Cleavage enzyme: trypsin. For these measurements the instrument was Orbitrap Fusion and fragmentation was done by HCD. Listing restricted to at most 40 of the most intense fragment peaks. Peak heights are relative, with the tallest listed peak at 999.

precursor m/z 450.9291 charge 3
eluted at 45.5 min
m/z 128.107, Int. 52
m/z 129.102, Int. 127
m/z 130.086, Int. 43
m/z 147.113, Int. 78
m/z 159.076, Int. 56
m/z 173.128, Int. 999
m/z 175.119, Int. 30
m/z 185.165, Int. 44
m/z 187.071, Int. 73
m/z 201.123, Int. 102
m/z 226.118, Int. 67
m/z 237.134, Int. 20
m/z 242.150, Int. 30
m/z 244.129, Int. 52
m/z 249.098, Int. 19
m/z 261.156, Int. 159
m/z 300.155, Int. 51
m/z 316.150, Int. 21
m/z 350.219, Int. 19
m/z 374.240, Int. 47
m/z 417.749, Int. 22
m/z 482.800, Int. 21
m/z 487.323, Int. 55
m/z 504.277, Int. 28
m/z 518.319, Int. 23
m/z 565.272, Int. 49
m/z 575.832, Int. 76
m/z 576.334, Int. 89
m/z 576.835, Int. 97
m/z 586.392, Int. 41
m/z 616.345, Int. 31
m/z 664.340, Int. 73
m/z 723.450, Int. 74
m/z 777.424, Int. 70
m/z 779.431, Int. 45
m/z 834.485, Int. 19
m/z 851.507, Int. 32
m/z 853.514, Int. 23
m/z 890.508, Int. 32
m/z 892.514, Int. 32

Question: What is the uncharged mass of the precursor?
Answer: It is 1349.765 Da, since (m/z − 1.00728) × 3 gives that value.

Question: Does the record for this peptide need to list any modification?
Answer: No reportable modification.

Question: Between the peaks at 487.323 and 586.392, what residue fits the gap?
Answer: The separation is 99.069, consistent with valine (V) at residue mass 99.068.

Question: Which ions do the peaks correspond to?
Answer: 147.113 y1; 261.156 y2; 374.240 y3; 487.323 y4; 586.392 y5; 723.450 y6; 851.507 y7; 482.800 y8 2+; 518.319 y9 2+; 575.832 y10 2+; 201.123 b2; 316.150 b3; 129.102 y1-H2O; 130.086 y1-NH3; 244.129 y2-NH3; 834.485 y7-NH3; 417.749 y7-NH3 2+; 173.128 a2; 159.076 int. DA-CO; 187.071 int. DA; 237.134 int. HV; 242.150 int. LQ; 300.155 int. IDA; 350.219 int. HVL; 576.334 y10 2+ iso1; 576.835 y10 2+ iso2

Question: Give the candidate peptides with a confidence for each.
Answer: SIDALQHVLINK 0.99

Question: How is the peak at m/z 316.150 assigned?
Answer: The peak at m/z 316.150 is assigned to b3, which represents the first 3 residues (SID), charge 1+.

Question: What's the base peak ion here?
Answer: That peak, m/z 173.128, is a2: the first 2 residues (SI), charge 1+, minus CO.

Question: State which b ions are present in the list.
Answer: b2 and b3.

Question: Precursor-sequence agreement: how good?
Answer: Theoretical m/z = 450.9295, thus error = -0.9 ppm.